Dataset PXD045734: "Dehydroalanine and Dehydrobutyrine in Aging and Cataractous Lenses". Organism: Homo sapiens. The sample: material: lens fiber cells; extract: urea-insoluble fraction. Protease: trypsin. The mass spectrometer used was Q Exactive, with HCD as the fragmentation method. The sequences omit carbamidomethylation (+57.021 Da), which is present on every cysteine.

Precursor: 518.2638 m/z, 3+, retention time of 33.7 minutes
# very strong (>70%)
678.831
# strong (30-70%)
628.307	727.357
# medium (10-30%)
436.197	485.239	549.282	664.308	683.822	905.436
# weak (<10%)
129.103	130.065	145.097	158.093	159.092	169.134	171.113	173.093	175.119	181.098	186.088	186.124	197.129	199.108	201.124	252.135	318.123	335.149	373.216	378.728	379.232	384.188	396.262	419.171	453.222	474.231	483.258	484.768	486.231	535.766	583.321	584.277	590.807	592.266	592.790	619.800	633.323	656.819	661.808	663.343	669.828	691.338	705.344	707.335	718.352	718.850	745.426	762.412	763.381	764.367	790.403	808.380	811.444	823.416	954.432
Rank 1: no peptide assigned
Precursor neutral mass: 1551.770 Da